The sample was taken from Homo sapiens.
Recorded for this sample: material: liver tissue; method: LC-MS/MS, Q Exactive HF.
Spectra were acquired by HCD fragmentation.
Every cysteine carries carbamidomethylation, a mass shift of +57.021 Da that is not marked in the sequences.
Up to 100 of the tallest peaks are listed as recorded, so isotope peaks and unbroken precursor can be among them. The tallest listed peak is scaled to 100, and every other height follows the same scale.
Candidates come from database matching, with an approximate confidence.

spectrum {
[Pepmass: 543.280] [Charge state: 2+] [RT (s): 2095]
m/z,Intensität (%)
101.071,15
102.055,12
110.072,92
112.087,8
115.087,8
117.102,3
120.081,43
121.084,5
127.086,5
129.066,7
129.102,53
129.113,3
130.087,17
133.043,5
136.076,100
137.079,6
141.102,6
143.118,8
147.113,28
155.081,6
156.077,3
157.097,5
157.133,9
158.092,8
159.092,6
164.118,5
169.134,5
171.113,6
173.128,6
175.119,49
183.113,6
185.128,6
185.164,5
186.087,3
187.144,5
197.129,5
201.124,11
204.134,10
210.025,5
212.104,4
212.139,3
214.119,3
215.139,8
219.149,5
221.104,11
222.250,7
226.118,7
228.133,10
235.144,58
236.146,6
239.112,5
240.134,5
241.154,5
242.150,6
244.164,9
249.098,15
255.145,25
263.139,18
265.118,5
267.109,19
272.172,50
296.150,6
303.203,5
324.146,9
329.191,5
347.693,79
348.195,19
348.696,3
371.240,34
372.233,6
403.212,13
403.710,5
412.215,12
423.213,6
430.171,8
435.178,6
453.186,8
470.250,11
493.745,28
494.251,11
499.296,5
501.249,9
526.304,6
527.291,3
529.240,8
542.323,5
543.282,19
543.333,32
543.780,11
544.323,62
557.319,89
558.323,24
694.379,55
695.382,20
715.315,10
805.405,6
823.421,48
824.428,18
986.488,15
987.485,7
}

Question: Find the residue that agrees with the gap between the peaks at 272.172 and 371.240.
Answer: The gap is 99.068, which matches valine (V), residue mass 99.068.

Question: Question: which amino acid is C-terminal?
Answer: Arginine, i.e. R.

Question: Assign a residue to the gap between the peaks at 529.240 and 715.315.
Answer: The spacing comes out at 186.075. That corresponds to tryptophan (W), residue mass 186.079.

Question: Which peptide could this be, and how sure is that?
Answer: VYEHWVPR, very high

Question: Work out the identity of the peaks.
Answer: 102.055 imm(E), 110.072 imm(H), 112.087 imm(R-NH3), 129.113 imm(R), 136.076 imm(Y), 137.079 imm(Y) M+1, 158.092 y1-NH3, 159.092 imm(W), 169.134 internal VP-CO, 175.119 y1, 197.129 internal VP, 235.144 a2, 236.146 a2 M+1, 239.112 internal EH-CO, 249.098 internal EH-H2O, 255.145 y2-NH3, 263.139 b2, 267.109 internal EH, 272.172 y2, 296.150 internal HW-CO, 324.146 internal HW, 347.693 y5++, 348.195 y5++ M+1, 348.696 y5++ M+2, 371.240 y3, 403.212 y6-H2O++, 403.710 y6-H2O++ M+1, 412.215 y6++, 423.213 internal HWV, 430.171 internal YEH, 435.178 internal EHW-H2O, 453.186 internal EHW, 493.745 y7++, 494.251 y7++ M+1, 501.249 a4, 529.240 b4, 543.282 prec++, 543.780 prec++ M+1, 557.319 y4, 558.323 y4 M+1, 694.379 y5, 695.382 y5 M+1, 715.315 b5, 805.405 y6-H2O, 823.421 y6, 824.428 y6 M+1, 986.488 y7, 987.485 y7 M+1

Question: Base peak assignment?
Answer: That's imm(Y) at m/z 136.076, in other words the immonium ion of tyrosine.

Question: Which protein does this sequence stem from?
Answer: UDP-glucose 6-dehydrogenase (UGDH, O60701), residues 198 to 205.